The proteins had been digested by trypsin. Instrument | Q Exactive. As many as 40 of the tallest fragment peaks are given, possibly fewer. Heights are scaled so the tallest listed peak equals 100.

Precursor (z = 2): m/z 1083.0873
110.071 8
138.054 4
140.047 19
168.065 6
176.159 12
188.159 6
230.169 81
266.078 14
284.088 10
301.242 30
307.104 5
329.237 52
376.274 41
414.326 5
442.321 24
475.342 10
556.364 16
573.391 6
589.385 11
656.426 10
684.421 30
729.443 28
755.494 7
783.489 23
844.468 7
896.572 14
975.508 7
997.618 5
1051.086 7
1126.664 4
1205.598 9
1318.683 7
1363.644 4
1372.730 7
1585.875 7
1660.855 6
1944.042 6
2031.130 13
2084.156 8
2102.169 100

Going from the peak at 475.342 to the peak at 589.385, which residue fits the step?
The observed gap, 114.043, agrees with the residue mass of asparagine (N), 114.043.

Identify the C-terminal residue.
Lysine (K)

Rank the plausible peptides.
[+229.1629]-VINQVLTEMDGM[+15.9949]NVK[+229.1629] [0.90]; [+229.1629]-VINQVLTEM[+15.9949]DGMNVK[+229.1629] [0.10]
These differ only in where the modification sits.

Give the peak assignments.
230.17 [intact tag] | 329.24 [b1] | 376.27 [y1] | 684.42 [b4] | 301.24 [a1] | 729.44 [y5-CH4SO] | 442.32 [b2] | 783.49 [b5] | 556.36 [b3] | 896.57 [b6] | 589.39 [y3] | 475.34 [y2] | 656.43 [a4] | 1205.60 [y9-CH4SO] | 1372.73 [b10] | 975.51 [y7-CH4SO] | 1051.09 [prec-CH4SO 2+] | 755.49 [a5] | 1318.68 [y10-CH4SO] | 844.47 [y6-CH4SO] | 997.62 [b7] | 414.33 [a2] | 1126.66 [b8]

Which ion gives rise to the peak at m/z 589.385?
The ion observed at m/z 589.385 is y3. It represents the last 3 residues (NVK), charge 1+.

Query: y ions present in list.
y1, y2 and y3.

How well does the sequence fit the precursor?
m/z (calc) = 1083.0892; error = -1.7 ppm.